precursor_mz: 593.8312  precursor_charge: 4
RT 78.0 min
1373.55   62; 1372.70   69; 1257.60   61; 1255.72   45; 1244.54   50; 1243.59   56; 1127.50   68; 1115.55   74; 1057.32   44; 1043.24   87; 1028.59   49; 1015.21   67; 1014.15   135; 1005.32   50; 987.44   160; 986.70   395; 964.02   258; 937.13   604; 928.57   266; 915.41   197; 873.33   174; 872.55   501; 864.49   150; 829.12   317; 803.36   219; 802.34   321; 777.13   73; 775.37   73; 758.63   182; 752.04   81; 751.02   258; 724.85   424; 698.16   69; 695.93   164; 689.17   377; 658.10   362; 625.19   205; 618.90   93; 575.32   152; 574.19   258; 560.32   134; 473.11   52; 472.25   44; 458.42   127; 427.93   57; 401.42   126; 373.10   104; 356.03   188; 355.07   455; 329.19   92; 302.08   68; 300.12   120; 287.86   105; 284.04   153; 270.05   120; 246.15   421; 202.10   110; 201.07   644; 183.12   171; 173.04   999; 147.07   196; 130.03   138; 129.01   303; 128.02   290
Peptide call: VTSLVESGVKEGASLLLDGRDVK
Probability correct: 99%
Other contenders: none found
Chemical formula: C102H178N28O36 | Share of listed intensity explained: 68% | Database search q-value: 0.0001 | Observed mass: 2371.296 Da
Marked peaks:
147.07  y1+ +K
246.15  y2+ +V
574.19  y5+ +GRD
287.86  y5++
689.17  y6+ +D
802.34  y7+ +L
915.41  y8+ +L
1028.59  y9+ +L
1115.55  y10+ +S
1243.59  y12+ +GA
1372.70  y13+ +E
751.02  y14++ +K
829.12  y16++ +GV
872.55  y17++ +S
937.13  y18++ +E
625.19  y18+++
986.70  y19++ +V
658.10  y19+++
1043.24  y20++ +L
695.93  y20+++
724.85  y21+++ +S
758.63  y22+++ +T
201.07  b2+ +VT
1257.60  b13+
928.57  b19++
129.01  y1-H2O+
183.12  b2-H2O+
270.05  b3-H2O+
173.04  a2+
472.25  a5+
458.42  y8++ or y13+++
1244.54  y12+ iso1
1373.55  y13+ iso1

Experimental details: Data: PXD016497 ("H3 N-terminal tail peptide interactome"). Sampled organism(s): Xenopus laevis. The study asks why the histone variant H3.3, and in particular its serine 31, is required for Xenopus gastrulation. Biotinylated H3.3 N-terminal tail peptides (wild type, S31A, phospho-mimic S31D) were used as baits in pull-downs from interphase or mitotic Xenopus egg extracts to identify proteins attracted or repelled by the S31 change. Recorded for this sample: material: egg extract; extract: biotinylated H3.3 N-terminal tail peptide pull-down, streptavidin beads. Enzymatic digestion was performed using trypsin. For these measurements the instrument was Orbitrap Fusion and fragmentation was done by HCD. Fragment tolerance: 0.5 m/z.